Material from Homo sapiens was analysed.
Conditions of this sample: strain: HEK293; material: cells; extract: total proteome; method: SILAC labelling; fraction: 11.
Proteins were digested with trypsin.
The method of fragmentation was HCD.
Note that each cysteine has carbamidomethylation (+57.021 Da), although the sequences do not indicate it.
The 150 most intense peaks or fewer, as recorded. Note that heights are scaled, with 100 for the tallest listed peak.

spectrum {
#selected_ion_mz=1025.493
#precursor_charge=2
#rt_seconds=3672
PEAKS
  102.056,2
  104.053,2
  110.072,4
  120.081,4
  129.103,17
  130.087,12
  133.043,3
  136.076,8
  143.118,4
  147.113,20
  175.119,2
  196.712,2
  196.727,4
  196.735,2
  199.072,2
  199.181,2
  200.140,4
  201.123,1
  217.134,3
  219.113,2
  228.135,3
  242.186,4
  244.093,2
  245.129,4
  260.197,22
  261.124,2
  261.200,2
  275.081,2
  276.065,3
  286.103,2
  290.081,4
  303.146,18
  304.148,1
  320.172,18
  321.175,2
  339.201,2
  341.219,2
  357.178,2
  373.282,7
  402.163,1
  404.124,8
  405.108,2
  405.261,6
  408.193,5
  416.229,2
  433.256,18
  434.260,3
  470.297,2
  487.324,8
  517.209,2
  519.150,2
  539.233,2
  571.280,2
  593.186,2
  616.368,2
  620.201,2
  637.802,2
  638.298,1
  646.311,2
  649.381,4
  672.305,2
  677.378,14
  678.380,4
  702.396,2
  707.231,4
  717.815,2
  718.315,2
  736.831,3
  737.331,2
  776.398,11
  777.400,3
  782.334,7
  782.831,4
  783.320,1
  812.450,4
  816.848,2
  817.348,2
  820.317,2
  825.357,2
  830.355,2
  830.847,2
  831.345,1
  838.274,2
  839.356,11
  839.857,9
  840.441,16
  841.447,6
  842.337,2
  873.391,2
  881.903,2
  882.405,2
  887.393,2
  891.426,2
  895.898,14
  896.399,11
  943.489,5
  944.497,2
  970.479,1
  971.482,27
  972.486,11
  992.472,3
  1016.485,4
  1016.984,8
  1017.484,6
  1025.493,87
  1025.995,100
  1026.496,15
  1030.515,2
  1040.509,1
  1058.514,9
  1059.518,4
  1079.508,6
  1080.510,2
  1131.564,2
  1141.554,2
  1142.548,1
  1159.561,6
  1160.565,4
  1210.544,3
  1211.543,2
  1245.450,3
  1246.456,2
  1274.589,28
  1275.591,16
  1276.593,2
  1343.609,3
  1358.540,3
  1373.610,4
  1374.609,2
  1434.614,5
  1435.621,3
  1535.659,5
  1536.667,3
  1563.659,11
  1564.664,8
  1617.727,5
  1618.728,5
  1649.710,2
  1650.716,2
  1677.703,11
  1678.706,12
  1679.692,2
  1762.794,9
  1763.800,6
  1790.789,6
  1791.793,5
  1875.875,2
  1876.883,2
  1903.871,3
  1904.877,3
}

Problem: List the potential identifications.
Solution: YRIPFYMSTDCENLLK
ID confidence: very strong, 99%

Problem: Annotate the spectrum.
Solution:
| m/z | ion |
|---|---|
| 102.056 | imm E |
| 104.053 | imm M |
| 120.081 | imm F |
| 129.103 | y1-H2O |
| 130.087 | y1-NH3 |
| 133.043 | imm C(cam) |
| 136.076 | imm Y |
| 147.113 | y1 |
| 200.140 | internal-NL-CO |
| 217.134 | internal-PF-CO |
| 228.135 | internal-NL |
| 242.186 | y2-H2O |
| 244.093 | internal-EN |
| 245.129 | internal-PF |
| 260.197 | y2 |
| 261.200 | y2 isotope |
| 276.065 | internal-DC |
| 290.081 | internal-CE |
| 303.146 | b2-NH3 |
| 304.148 | b2-NH3 isotope |
| 320.172 | b2 |
| 321.175 | b2 isotope |
| 341.219 | internal-NLL |
| 357.178 | internal-ENL |
| 373.282 | y3 |
| 404.124 | internal-CEN |
| 405.108 | internal-DCE |
| 405.261 | a3 |
| 408.193 | internal-PFY |
| 416.229 | b3-NH3 |
| 433.256 | b3 |
| 434.260 | b3 isotope |
| 470.297 | y4-NH3 |
| 487.324 | y4 |
| 517.209 | internal-CENL |
| 519.150 | internal-DCEN |
| 539.233 | internal-PFYM |
| 571.280 | b9-H2O 2+ |
| 616.368 | y5 |
| 637.802 | b10 2+ |
| 638.298 | b10 2+ isotope |
| 649.381 | a5 |
| 677.378 | b5 |
| 678.380 | b5 isotope |
| 717.815 | b11 2+ |
| 718.315 | b11 2+ isotope |
| 776.398 | y6 |
| 777.400 | y6 isotope |
| 782.334 | b12 2+ |
| 782.831 | b12 2+ isotope |
| 812.450 | a6 |
| 830.355 | b13-H2O 2+ |
| 839.356 | b13 2+ |
| 839.857 | b13 2+ isotope |
| 840.441 | b6 |
| 841.447 | b6 isotope |
| 887.393 | b14-NH3 2+ |
| 891.426 | y7 |
| 895.898 | b14 2+ |
| 896.399 | b14 2+ isotope |
| 943.489 | a7 |
| 944.497 | a7 isotope |
| 971.482 | b7 |
| 972.486 | b7 isotope |
| 992.472 | y8 |
| 1016.485 | p-H2O 2+ |
| 1016.984 | p-NH3 2+ |
| 1017.484 | p-NH3 2+ isotope |
| 1025.493 | p 2+ |
| 1025.995 | p 2+ isotope |
| 1026.496 | p 2+ 2nd isotope |
| 1030.515 | a8 |
| 1040.509 | b8-H2O |
| 1058.514 | b8 |
| 1059.518 | b8 isotope |
| 1079.508 | y9 |
| 1080.510 | y9 isotope |
| 1131.564 | a9 |
| 1141.554 | b9-H2O |
| 1142.548 | b9-H2O isotope |
| 1159.561 | b9 |
| 1160.565 | b9 isotope |
| 1210.544 | y10 |
| 1211.543 | y10 isotope |
| 1274.589 | b10 |
| 1275.591 | b10 isotope |
| 1276.593 | b10 2nd isotope |
| 1373.610 | y11 |
| 1374.609 | y11 isotope |
| 1434.614 | b11 |
| 1435.621 | b11 isotope |
| 1535.659 | a12 |
| 1536.667 | a12 isotope |
| 1563.659 | b12 |
| 1564.664 | b12 isotope |
| 1617.727 | y13 |
| 1618.728 | y13 isotope |
| 1649.710 | a13 |
| 1650.716 | a13 isotope |
| 1677.703 | b13 |
| 1678.706 | b13 isotope |
| 1762.794 | a14 |
| 1763.800 | a14 isotope |
| 1790.789 | b14 |
| 1791.793 | b14 isotope |
| 1875.875 | a15 |
| 1876.883 | a15 isotope |
| 1903.871 | b15 |
| 1904.877 | b15 isotope |

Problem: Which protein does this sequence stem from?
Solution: Serine/threonine-protein kinase MARK1 (MARK1, Q9P0L2), residues 274 to 289 (not unique: other genes encoding it, 2).

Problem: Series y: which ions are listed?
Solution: y1, y2, y3, y4, y5, y6, y7, y8, y9, y10, y11 and y13.

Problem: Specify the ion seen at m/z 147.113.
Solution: The signal at m/z 147.113 is annotated y1: the last residue (K), charge 1+.

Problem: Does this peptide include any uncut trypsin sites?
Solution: Number missed: 1, directly after R2.